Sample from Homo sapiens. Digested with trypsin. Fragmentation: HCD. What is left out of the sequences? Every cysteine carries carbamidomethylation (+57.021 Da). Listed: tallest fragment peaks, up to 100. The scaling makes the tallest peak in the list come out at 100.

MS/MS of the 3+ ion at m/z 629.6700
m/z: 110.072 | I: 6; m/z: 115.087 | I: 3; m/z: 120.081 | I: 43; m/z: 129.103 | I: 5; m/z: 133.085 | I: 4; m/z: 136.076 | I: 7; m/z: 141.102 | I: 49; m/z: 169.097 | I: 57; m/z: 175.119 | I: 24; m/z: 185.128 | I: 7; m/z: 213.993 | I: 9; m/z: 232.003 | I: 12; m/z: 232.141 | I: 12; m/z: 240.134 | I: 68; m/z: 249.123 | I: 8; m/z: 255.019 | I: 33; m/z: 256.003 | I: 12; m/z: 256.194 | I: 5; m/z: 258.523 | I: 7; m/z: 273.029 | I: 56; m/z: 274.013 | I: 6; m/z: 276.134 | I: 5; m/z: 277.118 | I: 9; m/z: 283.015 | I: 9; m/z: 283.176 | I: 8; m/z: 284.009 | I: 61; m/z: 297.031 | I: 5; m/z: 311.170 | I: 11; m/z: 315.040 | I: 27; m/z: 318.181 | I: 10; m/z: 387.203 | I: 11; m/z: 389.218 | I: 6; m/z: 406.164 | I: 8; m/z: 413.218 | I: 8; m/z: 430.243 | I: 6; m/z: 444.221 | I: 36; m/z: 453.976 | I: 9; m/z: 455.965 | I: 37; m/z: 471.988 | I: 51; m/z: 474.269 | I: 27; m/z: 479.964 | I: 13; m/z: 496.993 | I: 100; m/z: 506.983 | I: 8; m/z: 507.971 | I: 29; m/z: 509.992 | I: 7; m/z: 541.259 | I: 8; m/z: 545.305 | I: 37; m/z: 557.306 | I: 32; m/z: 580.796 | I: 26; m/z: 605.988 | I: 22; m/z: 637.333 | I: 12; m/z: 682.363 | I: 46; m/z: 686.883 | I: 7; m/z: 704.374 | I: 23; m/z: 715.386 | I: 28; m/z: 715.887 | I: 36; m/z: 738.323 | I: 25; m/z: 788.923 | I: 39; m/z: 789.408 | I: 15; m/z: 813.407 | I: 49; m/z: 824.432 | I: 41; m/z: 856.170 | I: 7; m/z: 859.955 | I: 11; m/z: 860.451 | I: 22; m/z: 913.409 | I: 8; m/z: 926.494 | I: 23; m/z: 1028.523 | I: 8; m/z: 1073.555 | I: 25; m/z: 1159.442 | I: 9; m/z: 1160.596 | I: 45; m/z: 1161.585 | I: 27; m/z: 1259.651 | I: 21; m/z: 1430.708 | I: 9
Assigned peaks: y1 at 175.119; y4 at 474.269; y5 at 545.305; y6 at 682.363; y7 at 813.407; y8 at 926.494; y9 at 1073.555; y10 at 1160.596; y10^2 at 580.796; y11 at 1259.651; y12^2 at 686.883; y13^2 at 715.386; y14^2 at 788.923; y15^2 at 824.432; y16^2 at 859.955; y17^3 at 605.988; b2 at 169.097; b3 at 240.134; b4 at 311.170; a2 at 141.102; a4 at 283.176; internal AFG at 276.134; internal FGL at 318.181; internal PAAF at 387.203; internal AFGL at 389.218; internal PAAFGL at 557.306; imm(H) at 110.072; imm(F) at 120.081; y13^2 M+1 at 715.887; y16^2 M+1 at 860.451
Ranking:
- APAAFGLVSFLMHAGLER (firm, 99%)
Theoretical neutral mass: 1885.9873 Da
Error: +0.5 ppm
Backbone bonds with an ion: 15 of 17
From protein: Zinc transporter ZIP9 (SLC39A9, Q9NUM3)
Protein's organism: Homo sapiens
Precursor neutral mass: 1885.988 Da
Order not fixed by the main ion series: G15-E17